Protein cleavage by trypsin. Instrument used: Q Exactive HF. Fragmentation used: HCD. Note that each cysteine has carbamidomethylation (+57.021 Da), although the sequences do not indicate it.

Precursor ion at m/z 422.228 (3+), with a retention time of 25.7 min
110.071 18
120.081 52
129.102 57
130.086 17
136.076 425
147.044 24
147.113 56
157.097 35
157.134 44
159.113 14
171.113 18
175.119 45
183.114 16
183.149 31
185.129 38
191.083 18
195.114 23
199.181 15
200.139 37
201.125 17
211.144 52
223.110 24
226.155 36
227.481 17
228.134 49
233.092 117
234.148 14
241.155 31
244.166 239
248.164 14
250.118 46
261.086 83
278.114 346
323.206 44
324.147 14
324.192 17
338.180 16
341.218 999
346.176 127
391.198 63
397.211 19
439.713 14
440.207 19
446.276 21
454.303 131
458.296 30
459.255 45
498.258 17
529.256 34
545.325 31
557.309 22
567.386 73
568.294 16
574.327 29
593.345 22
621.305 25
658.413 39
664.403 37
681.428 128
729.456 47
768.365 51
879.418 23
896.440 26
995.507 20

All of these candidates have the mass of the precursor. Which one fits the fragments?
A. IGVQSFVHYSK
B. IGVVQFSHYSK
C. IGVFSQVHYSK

Option B. Matched b and y ions stand at 6 for A, 9 for B and 6 for C.

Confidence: very high, 99%
Peak assignments:
mz,ion
110.07,Imm-H
120.08,Imm-F
129.10,y1-H2O
130.09,y1-NH3
136.08,Imm-Y
147.11,y1
171.11,b2
234.15,y2
397.21,y3
439.71,y7-H2O(2+)
440.21,y7-NH3(2+)
498.26,y8(2+)
621.31,y5
768.37,y6
879.42,y7-NH3
896.44,y7
995.51,y8